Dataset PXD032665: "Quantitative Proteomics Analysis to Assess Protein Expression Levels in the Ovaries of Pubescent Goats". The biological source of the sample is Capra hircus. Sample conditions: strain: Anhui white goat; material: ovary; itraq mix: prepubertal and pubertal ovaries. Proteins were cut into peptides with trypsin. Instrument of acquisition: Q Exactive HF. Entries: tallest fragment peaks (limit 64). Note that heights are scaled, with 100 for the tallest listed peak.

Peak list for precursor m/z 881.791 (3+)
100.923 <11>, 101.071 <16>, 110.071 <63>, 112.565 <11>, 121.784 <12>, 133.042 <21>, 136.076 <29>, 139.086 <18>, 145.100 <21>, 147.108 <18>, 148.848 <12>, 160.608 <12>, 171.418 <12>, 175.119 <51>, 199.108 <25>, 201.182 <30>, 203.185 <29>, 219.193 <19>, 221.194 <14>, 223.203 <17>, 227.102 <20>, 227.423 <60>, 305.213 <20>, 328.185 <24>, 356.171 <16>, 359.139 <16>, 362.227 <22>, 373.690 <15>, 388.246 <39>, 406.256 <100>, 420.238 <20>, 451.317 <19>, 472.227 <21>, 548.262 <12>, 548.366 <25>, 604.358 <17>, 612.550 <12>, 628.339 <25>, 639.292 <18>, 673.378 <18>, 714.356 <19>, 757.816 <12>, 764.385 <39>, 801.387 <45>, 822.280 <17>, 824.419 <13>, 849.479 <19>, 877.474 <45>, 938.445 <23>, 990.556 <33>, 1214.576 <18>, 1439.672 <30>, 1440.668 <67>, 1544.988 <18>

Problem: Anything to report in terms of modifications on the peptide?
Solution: Affirmative: an iTRAQ 8-plex tag on the N-terminus and carbamidomethylation on C4.

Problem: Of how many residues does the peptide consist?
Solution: Length: 21 residues.

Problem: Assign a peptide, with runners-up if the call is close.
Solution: [iTRAQ8plex]-TPTC[Carbamidomethyl]LLLTPEGAFHSFGYTAR, probability 0.99

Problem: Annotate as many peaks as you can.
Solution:
imm. H	110.071
imm. C(cam)	133.042
imm. Y	136.076
y1	175.119
whole tag	305.213
internal-AFH	356.171
internal-PTC[Carbamidomethyl]	359.139
b1	406.256
b3	604.358
internal-PEGAFH	639.292
y6	714.356
b4	764.385
y7	801.387
a5	849.479
b5	877.474
y8	938.445
b6	990.556
y13	1439.672

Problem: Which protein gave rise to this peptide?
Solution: Heat shock protein family A (Hsp70) member 12B (HSPA12B, A0A8C2QV35), residues 103 to 123.

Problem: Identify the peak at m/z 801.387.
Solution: What appears at m/z 801.387 is y7, namely the last 7 residues (SFGYTAR), charge 1+.

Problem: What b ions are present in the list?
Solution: b1, b3, b4, b5 and b6.

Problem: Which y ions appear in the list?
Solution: y1, y6, y7, y8 and y13.